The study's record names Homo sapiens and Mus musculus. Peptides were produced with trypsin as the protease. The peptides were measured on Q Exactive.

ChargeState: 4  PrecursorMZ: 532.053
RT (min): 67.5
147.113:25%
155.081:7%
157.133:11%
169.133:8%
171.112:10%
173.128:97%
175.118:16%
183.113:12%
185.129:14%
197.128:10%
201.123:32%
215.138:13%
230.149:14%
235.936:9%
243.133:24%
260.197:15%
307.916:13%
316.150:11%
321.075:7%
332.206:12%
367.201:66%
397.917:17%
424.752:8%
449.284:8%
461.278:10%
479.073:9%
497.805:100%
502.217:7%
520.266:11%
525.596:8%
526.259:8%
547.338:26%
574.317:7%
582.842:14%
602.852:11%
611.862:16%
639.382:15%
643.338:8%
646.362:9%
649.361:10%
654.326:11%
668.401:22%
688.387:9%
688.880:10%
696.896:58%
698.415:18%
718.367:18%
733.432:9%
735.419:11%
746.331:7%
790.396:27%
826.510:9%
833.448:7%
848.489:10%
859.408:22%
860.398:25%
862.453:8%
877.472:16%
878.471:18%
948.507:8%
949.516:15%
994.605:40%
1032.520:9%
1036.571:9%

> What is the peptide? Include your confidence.
TKLGSSSEIEVPAKTTHVLK - 0.99

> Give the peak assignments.
497.805 -> y(9)++, 994.605 -> y(9), 790.396 -> b(8), 547.338 -> y(10)++, 147.113 -> y(1), 668.401 -> y(12)++, 698.415 -> y(6), 611.862 -> y(11)++, 260.197 -> y(2), 230.149 -> b(2), 332.206 -> y(9)+++, 602.852 -> y(11)-H2O++, 1032.520 -> b(10), 826.510 -> y(7), 643.338 -> b(7)-H2O, 449.284 -> y(8)++, 574.317 -> b(6)

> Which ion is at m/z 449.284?
You are looking at y(8)++ at m/z 449.284, which corresponds to the last 8 residues (AKTTHVLK), charge 2+.

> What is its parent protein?
MICOS complex subunit MIC27 (APOOL, Q6UXV4, Homo sapiens), residues 199 to 218.